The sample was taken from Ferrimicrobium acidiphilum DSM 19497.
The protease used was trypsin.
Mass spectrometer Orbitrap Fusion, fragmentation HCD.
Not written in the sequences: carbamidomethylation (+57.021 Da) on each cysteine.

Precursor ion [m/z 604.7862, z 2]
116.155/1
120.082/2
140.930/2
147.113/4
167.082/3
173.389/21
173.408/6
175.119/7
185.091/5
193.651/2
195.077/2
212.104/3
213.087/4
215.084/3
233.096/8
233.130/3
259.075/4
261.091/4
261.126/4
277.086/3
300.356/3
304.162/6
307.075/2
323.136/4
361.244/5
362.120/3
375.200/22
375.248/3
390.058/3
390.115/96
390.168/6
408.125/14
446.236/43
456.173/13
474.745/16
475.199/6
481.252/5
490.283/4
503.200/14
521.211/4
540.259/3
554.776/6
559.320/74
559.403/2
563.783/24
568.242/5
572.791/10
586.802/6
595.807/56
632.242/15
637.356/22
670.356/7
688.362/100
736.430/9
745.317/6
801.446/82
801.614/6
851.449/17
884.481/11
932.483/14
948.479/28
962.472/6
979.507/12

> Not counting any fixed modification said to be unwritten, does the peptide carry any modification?
Yes: oxidation on M3.

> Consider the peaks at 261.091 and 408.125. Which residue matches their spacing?
gap=147.034; residue=methionine (M) with oxidation; residue mass=147.035

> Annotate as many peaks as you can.
175.119 = y1+, 304.162 = y2+, 375.200 = y3+, 446.236 = y4+, 559.320 = y5+, 688.362 = y6+, 801.446 = y7+, 948.479 = y8+, 474.745 = y8++, 540.259 = y9++, 261.091 = b2+, 408.125 = b3+, 521.211 = b4+, 670.356 = y6-H2O+, 884.481 = y8-CH4SO+, 390.115 = b3-H2O+, 503.200 = b4-H2O+, 632.242 = b5-H2O+, 233.096 = a2+, 572.791 = precursor-CH4SO++, 233.130 = internal M(+15.99)L-CO, 261.126 = internal M(+15.99)L, 390.168 = internal M(+15.99)LE

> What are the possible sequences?
1. EMM(+15.99)LELAAER | 95%
2. EM(+15.99)MLELAAER | 5%